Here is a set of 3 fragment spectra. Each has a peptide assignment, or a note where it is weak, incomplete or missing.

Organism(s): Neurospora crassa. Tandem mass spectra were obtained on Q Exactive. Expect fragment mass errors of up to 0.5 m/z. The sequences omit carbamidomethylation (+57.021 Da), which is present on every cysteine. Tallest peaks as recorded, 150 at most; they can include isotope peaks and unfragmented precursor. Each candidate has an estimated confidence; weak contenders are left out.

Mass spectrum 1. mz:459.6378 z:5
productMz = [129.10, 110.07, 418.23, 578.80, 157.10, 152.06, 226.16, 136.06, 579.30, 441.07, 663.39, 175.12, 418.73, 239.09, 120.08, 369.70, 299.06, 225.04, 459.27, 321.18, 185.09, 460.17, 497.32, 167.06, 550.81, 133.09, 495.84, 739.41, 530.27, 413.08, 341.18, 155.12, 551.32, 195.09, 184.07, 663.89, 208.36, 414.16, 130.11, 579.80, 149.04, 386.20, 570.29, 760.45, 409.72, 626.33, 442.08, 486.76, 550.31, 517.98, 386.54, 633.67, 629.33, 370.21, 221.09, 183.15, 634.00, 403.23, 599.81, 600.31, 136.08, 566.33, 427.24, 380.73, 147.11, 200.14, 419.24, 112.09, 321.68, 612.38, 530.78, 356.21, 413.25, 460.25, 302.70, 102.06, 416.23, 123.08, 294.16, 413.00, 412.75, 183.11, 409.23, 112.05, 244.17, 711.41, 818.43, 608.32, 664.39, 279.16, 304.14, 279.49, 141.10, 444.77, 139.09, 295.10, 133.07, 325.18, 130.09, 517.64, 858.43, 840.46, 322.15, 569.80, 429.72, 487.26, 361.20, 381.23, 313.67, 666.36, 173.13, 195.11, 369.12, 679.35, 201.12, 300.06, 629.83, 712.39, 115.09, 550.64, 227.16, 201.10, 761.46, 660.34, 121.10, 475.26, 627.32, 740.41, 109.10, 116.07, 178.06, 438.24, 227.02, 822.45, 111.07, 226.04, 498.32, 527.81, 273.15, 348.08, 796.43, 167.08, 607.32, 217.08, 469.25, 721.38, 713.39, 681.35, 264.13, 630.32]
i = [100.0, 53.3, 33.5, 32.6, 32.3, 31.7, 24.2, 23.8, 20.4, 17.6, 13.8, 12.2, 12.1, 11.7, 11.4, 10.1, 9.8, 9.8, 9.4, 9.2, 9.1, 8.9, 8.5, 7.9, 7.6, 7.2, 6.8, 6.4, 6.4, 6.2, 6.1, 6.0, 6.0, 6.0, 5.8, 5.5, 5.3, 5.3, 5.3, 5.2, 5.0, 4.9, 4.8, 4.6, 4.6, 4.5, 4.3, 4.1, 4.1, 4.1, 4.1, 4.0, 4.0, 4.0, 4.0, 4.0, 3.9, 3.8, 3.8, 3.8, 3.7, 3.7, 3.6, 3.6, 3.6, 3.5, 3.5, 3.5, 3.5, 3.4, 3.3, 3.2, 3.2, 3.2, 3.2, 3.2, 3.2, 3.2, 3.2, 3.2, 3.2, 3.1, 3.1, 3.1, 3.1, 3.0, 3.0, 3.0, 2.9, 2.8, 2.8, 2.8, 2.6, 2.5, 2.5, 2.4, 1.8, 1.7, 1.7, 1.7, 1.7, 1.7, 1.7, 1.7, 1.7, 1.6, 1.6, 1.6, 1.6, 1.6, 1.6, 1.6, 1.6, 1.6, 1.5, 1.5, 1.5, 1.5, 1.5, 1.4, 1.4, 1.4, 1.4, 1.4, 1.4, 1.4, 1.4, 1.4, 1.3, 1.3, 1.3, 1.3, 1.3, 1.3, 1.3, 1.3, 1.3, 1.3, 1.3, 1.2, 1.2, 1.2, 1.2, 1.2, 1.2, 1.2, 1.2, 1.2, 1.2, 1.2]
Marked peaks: -
Proposed sequence: no peptide assigned

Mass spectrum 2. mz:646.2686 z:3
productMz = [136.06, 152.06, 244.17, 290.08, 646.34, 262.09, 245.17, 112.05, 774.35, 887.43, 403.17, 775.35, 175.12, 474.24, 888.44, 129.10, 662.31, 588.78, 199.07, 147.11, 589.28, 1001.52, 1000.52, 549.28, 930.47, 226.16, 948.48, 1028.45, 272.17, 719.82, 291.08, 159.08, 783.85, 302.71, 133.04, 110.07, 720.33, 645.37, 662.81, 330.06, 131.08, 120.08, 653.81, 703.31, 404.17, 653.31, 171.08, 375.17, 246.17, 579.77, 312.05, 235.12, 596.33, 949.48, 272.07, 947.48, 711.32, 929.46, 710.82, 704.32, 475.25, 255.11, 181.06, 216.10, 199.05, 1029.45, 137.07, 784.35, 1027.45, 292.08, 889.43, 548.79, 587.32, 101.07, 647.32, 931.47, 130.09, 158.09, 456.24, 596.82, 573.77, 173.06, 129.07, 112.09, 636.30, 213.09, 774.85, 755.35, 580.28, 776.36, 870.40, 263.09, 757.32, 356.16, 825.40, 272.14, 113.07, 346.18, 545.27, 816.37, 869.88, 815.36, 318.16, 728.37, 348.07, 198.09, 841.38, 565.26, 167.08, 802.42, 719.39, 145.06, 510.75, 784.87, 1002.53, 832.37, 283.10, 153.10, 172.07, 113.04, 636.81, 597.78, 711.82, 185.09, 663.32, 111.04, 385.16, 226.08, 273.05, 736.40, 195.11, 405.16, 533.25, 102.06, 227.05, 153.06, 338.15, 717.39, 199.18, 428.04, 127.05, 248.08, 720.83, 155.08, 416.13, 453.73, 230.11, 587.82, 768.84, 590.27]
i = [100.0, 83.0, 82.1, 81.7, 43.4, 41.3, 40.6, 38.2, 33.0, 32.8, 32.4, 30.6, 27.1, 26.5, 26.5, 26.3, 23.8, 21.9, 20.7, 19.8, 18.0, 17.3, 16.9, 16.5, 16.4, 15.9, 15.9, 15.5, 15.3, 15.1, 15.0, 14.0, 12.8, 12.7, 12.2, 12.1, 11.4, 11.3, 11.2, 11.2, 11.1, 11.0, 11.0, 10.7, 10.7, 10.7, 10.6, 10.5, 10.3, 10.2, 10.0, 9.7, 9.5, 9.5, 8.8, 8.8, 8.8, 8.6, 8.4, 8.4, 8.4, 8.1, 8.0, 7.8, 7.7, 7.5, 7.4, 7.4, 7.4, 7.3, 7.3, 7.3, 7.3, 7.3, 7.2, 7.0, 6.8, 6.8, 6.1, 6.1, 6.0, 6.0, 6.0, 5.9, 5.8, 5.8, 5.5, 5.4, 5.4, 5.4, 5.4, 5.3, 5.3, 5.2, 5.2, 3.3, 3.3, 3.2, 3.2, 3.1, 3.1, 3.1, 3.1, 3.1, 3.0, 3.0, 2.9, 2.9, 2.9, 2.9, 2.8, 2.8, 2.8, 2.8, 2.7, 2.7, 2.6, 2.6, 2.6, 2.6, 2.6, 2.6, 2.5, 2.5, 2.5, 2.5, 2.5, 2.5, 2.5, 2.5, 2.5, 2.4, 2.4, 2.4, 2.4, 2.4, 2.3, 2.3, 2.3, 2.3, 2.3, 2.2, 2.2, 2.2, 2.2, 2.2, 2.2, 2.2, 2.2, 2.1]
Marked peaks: y1 +R = 175.12 | y4 +PYN = 549.28 | y12(2+) = 711.32 | b2 +TG = 159.08 | b4 +NG = 330.06 | y2-NH3 = 272.17 | y12-H3PO4(2+) = 662.31 | y13-H3PO4(2+) = 719.82 | y15-H3PO4(2+) = 783.85 | b3-H2O = 255.11 | b4-H2O = 312.05 | a2 = 131.08 | Imm-F = 120.08 | Imm-Y = 136.06
Proposed sequence: TGNGADFSSNS(ph)GGRPYNR [55%]; or TGNGADFSS(ph)NSGGRPYNR [35%]; or TGNGADFS(ph)SNSGGRPYNR [10%]
The fragments leave the site open.

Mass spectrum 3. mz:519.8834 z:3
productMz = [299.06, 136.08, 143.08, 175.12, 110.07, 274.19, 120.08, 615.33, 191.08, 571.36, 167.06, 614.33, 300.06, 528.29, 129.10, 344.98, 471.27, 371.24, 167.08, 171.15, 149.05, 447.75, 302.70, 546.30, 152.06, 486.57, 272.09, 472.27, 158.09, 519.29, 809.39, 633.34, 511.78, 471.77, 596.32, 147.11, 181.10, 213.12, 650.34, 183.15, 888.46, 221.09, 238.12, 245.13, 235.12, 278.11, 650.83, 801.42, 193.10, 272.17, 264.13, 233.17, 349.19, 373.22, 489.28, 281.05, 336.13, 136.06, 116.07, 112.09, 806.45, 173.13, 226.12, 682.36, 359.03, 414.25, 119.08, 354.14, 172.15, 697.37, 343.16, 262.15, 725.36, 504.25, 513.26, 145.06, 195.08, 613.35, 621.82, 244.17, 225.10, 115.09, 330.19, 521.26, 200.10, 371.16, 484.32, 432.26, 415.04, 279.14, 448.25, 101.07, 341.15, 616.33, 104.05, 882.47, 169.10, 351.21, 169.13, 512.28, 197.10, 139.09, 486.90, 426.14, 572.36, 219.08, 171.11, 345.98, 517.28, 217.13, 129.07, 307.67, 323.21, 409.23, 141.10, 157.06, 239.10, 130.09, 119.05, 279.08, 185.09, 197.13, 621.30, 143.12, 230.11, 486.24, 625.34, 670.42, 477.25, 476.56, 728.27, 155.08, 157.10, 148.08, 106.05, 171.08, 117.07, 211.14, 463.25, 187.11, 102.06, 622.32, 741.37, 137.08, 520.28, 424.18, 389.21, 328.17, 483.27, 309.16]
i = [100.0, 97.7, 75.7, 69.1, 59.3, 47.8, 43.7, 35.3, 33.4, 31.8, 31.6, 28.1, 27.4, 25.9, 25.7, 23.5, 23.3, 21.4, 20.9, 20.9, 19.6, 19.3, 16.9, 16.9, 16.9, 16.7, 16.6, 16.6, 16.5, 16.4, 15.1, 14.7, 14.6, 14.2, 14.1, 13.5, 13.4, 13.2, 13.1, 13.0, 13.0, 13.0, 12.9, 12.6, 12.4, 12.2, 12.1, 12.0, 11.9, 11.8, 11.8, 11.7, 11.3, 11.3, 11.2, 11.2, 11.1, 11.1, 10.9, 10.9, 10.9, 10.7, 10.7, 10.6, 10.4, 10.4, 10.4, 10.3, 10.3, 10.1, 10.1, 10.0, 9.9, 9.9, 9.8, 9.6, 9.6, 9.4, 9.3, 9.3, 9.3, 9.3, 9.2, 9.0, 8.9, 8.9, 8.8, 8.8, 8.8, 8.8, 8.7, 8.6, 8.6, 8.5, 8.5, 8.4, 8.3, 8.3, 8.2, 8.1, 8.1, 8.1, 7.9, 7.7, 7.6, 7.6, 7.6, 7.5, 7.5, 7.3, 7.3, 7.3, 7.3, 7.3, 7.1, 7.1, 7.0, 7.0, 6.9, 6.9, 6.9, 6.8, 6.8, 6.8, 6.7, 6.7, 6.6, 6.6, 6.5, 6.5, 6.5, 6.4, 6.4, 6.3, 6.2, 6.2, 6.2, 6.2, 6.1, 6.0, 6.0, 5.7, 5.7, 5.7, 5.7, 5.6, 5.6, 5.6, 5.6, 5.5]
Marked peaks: y1 +R = 175.12 | y2 +S = 262.15 | y4 +GL = 432.26 | y5 +G = 489.28 | y6 +G = 546.30 | y7 +S = 633.34 | y13(2+) = 670.42 | b2 +SM = 219.08 | b8(2+) = 463.25 | y13-H3PO4(2+) = 621.30 | b7-H3PO4 = 728.27 | b10-H3PO4(2+) = 486.24 | a2 = 191.08 | Imm-M = 104.05 | Imm-H = 110.07
Proposed sequence: SMSEHSS(ph)VSGGGLSR [60%]; or S(ph)MSEHSSVSGGGLSR [15%]; or SMSEHS(ph)SVSGGGLSR [15%]; or SMSEHSSVS(ph)GGGLSR [5%]
The fragments leave the site open.